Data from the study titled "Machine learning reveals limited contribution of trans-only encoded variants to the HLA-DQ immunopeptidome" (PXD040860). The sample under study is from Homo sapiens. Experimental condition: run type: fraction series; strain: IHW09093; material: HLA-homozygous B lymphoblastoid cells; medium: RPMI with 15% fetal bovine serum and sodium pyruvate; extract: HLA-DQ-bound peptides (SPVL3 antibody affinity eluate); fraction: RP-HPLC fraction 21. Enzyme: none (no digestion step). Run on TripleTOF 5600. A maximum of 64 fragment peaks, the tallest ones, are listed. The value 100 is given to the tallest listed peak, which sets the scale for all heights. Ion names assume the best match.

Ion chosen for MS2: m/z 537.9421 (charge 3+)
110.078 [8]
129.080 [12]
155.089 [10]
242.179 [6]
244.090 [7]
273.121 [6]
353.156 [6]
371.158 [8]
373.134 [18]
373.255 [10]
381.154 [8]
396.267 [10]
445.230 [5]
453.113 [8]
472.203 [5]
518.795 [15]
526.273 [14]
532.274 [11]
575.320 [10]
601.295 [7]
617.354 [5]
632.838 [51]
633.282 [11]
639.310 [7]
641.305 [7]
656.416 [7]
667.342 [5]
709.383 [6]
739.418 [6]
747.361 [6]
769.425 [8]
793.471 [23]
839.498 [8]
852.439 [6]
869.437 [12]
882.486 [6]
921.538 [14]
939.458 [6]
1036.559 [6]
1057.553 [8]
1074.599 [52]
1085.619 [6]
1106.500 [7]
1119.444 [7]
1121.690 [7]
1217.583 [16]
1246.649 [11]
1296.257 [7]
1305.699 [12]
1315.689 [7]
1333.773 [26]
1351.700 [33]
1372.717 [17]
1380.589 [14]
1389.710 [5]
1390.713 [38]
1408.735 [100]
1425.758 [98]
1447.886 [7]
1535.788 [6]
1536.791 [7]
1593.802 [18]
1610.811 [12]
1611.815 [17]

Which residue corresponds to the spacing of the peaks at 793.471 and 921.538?
The gap equals 128.067 and corresponds to glutamine (Q), which has a residue mass of 128.059.

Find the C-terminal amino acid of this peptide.
Glycine (G).

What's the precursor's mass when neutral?
1610.804 Da. Working: subtract the proton mass 1.00728 from the m/z, then multiply by 3.

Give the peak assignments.
b4 at 396.267 | b6 +FL at 656.416 | b7 +H at 793.471 | b8 +Q at 921.538 | b9 +D at 1036.559 | b9++ at 518.795 | b10++ +I at 575.320 | b11++ +D at 632.838 | b12 +S at 1351.700 | b13 +G at 1408.735 | b14 +Q at 1536.791 | y3-NH3 at 244.090 | b11-H2O at 1246.649 | b12-H2O++ at 667.342 | b13-H2O at 1390.713 | p-NH3+++ at 532.274 | p at 1611.815 | int(SGQ) at 273.121 | int(HQD) at 381.154 | int(QDID) at 472.203 | int(FLHQ) at 526.273

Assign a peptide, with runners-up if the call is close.
GPLKFLHQDIDSGQG (0.99)

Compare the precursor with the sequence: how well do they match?
Theoretical m/z 537.9424; mass error -0.5 ppm.

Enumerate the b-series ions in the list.
b4, b6, b7, b8, b9, b10, b11, b12, b13 and b14.

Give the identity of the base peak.
The m/z 1408.735 peak is b13, meaning the first 13 residues (GPLKFLHQDIDSG), charge 1+.

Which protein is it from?
Cation-independent mannose-6-phosphate receptor (IGF2R, P11717), residues 1049 to 1063.